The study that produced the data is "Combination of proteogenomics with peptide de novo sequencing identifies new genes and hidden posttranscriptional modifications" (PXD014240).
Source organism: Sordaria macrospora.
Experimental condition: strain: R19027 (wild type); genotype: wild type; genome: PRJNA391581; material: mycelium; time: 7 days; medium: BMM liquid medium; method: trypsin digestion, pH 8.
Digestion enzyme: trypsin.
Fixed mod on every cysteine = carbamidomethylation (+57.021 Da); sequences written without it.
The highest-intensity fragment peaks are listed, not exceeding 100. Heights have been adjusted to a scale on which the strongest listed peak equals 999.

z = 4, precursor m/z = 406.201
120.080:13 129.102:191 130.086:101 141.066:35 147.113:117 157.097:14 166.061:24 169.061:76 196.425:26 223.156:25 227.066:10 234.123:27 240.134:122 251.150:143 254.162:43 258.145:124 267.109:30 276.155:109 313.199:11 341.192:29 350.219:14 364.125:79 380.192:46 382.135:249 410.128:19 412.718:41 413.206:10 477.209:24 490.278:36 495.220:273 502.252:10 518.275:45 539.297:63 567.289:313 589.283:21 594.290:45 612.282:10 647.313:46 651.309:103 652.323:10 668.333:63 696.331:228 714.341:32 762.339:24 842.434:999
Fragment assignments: 842.434 (y7); 567.289 (int(PRSPE)); 495.220 (int(LHED)); 382.135 (int(HED)); 696.331 (int(PRSPEE)); 129.102 (y1-18); 251.150 (int(LH)); 258.145 (a3); 147.113 (y1); 276.155 (y2); 130.086 (y1-17); 364.125 (int(HED-18)); 169.061 (b2-18); 380.192 (int(LHE)); 647.313 (b6-18); 518.275 (b5-18); 254.162 (int(PR)); 412.718 (y7-18^2); 267.109 (int(HE)); 341.192 (int(PRS)); 223.156 (int(LH-28)); 762.339 (b7-18); 589.283 (y5); 157.097 (int(GV)); 350.219 (int(VLH)); 413.206 (y7-17^2); 612.282 (y10^2); 502.252 (y4)
Best candidate: EGVLHEDPRSPEEK
Confidence in the match: 90%
Runners-up: none close
Elemental formula: C68H108N20O26; Intensity explained: 84%; Backbone bonds with an ion: 6 of 13; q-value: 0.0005; Protein: RPEL repeat protein (SMACR_07386, A0A8S8ZGV9); Organism: Sordaria macrospora; Measured neutral mass: 1620.775 Da; Order taken from the database: E1-L4, H5-D7, P8-R9, P11-E12